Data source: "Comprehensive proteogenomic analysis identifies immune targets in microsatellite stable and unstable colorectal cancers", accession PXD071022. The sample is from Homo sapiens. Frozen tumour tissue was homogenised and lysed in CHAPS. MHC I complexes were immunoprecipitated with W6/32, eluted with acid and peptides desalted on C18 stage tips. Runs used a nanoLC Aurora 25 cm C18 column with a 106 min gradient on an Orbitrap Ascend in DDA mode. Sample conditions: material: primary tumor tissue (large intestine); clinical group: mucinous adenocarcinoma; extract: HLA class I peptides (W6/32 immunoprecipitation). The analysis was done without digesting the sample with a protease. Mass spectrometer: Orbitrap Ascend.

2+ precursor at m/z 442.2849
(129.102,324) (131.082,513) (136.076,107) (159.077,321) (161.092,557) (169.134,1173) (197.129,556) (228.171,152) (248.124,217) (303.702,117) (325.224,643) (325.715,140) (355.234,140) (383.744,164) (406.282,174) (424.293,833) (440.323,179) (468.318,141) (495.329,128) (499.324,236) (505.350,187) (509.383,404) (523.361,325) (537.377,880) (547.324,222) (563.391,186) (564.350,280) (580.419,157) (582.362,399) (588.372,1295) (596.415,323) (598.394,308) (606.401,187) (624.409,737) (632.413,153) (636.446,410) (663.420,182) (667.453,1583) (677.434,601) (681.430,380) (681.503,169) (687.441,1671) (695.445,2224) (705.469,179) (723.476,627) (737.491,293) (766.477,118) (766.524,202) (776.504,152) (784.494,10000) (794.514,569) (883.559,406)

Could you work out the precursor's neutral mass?
The calculation (m/z − 1.00728) × 2 returns 882.555 Da.

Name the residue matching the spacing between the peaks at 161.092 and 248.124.
Delta = 87.032; match: serine (S) (residue mass 87.032).

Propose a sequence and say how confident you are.
VPKVVISAA
Certainty: confident, 99%

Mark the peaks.
int. SA-28 (131.08) | int. SA (159.08) | y2 (161.09) | a2 (169.13) | b2 (197.13) | int. KV (228.17) | y3 (248.12) | b3 (325.22) | y8-18^2 (383.74) | b4-18 (406.28) | b4 (424.29) | int. KVVI (440.32) | b5-18 (505.35) | b5 (523.36) | int. PKVVI (537.38) | int. PKVVIS (624.41) | b6 (636.45) | y7 (687.44) | b7-18 (705.47) | b7 (723.48) | y8-18 (766.48) | a8 (766.52) | b8-18 (776.50) | y8 (784.49) | b8 (794.51) | precursor (883.56)

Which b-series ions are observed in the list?
b2, b3, b4, b5, b6, b7 and b8.

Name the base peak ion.
At m/z 784.494: y8, corresponding to the last 8 residues (PKVVISAA), charge 1+.

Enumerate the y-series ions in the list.
y2, y3, y7 and y8.

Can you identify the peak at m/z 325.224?
At m/z 325.224: b3, corresponding to the first 3 residues (VPK), charge 1+.